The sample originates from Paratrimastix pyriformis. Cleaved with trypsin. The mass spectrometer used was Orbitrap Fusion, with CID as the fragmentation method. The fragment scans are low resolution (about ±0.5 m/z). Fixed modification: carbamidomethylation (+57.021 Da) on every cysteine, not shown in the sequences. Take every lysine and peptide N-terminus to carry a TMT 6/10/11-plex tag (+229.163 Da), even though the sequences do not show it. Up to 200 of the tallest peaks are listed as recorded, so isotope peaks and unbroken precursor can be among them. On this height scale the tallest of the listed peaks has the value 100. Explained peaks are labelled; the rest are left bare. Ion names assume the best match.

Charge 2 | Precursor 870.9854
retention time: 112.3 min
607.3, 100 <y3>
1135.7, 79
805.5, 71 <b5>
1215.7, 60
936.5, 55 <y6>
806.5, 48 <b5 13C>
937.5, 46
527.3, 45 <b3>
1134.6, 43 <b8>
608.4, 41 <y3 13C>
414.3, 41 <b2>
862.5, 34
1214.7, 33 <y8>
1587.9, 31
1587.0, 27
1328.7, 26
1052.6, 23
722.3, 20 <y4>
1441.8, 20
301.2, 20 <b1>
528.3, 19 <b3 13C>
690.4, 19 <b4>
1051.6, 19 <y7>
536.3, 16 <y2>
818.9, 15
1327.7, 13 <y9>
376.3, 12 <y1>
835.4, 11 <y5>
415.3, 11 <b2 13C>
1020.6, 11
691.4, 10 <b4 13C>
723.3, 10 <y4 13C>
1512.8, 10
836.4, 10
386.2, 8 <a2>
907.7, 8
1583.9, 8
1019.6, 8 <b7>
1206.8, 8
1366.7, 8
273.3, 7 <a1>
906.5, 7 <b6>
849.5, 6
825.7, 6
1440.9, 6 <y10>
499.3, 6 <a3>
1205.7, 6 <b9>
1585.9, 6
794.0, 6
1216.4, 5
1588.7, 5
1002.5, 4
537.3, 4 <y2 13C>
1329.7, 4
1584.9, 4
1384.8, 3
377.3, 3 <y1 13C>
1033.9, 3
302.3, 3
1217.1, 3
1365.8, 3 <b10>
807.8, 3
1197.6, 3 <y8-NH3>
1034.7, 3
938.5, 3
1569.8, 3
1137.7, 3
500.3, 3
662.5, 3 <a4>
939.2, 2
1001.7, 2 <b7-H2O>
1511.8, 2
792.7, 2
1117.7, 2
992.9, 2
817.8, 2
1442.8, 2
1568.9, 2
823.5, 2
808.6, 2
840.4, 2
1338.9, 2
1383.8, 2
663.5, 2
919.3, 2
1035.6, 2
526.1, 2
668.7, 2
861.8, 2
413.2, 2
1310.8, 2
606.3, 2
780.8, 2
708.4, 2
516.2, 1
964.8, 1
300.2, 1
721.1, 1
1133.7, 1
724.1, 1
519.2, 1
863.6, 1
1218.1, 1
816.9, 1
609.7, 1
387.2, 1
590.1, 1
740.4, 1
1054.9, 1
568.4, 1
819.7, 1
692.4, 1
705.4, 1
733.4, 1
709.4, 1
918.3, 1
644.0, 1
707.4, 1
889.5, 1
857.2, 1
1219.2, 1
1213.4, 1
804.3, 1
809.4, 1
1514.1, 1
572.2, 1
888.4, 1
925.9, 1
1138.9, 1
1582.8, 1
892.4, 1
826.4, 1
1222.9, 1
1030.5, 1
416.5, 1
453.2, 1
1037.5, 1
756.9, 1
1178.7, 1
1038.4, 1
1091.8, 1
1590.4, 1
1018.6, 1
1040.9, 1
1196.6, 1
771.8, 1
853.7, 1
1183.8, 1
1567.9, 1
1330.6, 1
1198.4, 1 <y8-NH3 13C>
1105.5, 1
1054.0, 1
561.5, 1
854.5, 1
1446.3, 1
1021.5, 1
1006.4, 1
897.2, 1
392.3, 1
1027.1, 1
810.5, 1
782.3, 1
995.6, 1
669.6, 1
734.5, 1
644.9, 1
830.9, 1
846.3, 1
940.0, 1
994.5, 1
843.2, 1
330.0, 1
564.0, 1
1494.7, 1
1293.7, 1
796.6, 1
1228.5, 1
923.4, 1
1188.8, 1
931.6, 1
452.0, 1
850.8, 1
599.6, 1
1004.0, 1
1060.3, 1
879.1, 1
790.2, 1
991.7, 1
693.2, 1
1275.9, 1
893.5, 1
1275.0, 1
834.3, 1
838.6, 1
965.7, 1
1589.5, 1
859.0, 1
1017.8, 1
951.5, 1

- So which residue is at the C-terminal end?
  Lysine, K.

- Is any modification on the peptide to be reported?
  Modifications to report: none.

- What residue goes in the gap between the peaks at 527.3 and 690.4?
  The gap is 163.1, which matches tyrosine (Y), residue mass 163.1.

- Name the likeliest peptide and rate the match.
  ALIYDTLDACK
Confidence: confident, 99%

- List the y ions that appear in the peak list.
  y1, y2, y3, y4, y5, y6, y7, y8, y9 and y10.

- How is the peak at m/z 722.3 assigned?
  That's y4 at m/z 722.3, in other words the last 4 residues (DACK), charge 1+.

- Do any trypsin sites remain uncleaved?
  No missed cleavages.